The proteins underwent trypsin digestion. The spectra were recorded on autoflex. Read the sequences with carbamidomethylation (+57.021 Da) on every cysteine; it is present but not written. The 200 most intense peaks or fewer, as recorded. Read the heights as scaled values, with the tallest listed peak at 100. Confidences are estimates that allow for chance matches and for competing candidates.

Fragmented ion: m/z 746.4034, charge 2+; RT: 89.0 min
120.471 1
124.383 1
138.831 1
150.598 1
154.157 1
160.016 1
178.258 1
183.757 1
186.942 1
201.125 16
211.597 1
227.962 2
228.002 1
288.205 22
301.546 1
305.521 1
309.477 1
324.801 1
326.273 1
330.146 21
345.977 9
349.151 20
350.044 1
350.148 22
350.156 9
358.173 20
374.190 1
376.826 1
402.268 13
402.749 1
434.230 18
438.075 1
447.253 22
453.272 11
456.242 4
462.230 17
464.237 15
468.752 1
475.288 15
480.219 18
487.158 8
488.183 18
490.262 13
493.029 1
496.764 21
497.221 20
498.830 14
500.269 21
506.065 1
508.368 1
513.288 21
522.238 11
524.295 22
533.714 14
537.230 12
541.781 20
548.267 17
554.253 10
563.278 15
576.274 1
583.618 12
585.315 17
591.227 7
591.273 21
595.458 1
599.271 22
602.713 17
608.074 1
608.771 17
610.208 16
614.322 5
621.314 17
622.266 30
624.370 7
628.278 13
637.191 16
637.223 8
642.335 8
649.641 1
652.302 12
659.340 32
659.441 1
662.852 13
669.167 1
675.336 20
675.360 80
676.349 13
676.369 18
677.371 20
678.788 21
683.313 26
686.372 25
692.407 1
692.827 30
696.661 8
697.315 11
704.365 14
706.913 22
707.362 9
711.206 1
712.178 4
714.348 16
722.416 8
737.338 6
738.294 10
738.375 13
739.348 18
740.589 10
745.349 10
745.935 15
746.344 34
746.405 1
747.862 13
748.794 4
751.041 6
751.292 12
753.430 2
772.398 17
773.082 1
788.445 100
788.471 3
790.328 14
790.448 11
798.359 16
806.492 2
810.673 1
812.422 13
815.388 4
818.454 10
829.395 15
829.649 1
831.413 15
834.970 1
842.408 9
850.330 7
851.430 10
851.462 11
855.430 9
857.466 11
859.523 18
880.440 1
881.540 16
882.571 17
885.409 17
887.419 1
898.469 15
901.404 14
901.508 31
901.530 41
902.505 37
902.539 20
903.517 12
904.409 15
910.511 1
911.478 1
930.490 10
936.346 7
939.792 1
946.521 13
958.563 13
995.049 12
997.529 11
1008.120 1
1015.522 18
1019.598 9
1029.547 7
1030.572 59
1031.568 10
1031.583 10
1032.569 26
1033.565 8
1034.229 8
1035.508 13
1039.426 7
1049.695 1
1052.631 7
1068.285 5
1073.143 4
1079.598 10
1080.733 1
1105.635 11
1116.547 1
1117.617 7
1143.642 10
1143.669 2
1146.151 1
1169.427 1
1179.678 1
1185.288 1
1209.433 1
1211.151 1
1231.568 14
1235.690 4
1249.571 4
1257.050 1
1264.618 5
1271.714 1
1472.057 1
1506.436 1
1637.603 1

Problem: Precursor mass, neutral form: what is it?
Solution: 1490.792 Da, where the mass equals 2 times (m/z − 1.00728).

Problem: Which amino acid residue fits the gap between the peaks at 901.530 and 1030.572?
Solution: Between the peaks lies a gap of 129.042, matching glutamate (E), for which the residue mass is 129.043.

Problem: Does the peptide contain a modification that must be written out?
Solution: No modifications to list.

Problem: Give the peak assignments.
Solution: 288.205 [y2] | 675.360 [y5] | 788.445 [y6] | 901.530 [y7] | 1030.572 [y8] | 1143.642 [y9] | 349.151 [b3] | 462.230 [b4] | 591.273 [b5] | 704.365 [b6] | 676.369 [a6] | 746.405 [parent^2+] | 350.156 [b3 isotope] | 902.539 [y7 isotope] | 1031.568 [y8 isotope] | 1031.583 [y8 isotope]

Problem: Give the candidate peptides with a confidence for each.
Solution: SNFLELICQVLR, secure

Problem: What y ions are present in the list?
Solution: y2, y5, y6, y7, y8 and y9.

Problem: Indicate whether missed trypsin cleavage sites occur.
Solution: None were missed.

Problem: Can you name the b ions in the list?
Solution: b3, b4, b5 and b6.

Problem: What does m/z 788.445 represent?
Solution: The peak at m/z 788.445 is the ion y6, which here means the last 6 residues (ICQVLR), charge 1+.